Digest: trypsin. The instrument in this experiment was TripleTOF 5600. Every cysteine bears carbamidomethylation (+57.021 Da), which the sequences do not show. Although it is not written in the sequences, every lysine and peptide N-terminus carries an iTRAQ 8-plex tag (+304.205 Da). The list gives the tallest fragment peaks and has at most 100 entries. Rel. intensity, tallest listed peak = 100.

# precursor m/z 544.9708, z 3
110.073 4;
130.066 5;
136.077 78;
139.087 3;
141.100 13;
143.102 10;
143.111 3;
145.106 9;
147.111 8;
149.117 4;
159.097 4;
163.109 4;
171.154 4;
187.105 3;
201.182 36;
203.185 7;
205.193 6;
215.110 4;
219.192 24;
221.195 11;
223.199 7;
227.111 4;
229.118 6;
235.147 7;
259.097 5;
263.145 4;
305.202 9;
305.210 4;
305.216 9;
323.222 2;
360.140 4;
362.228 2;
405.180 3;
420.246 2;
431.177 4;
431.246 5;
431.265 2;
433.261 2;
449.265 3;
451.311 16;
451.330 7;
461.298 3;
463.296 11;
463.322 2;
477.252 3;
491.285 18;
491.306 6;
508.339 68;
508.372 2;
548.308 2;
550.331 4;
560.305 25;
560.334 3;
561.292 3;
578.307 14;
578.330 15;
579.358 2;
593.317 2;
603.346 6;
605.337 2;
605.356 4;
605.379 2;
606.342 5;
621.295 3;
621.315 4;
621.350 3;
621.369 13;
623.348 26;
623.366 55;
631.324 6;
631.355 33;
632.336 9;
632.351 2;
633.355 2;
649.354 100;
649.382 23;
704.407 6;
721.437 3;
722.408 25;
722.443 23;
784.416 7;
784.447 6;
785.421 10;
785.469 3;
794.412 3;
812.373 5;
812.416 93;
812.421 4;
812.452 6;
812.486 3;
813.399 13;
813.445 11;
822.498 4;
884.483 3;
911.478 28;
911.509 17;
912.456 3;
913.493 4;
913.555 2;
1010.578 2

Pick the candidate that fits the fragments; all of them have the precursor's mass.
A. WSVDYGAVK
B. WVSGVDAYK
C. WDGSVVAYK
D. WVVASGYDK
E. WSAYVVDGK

Candidate E, WSAYVVDGK. b and y ions matched in the spectrum: 3 for A, 2 for B, 2 for C, 2 for D and 10 for E.

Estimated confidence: 99%
Ion assignments: 136.08 Y immonium, 305.21 cleaved tag, 451.31 y1, 463.30 a1, 491.29 b1, 491.31 y2-NH3, 508.34 y2, 550.33 a2, 560.31 b2-H2O, 578.33 b2, 605.36 y3-H2O, 606.34 y3-NH3, 621.37 a3, 623.37 y3, 631.36 b3-H2O, 649.35 b3, 722.44 y4, 794.41 b4-H2O, 812.42 b4, 911.48 b5, 1010.58 b6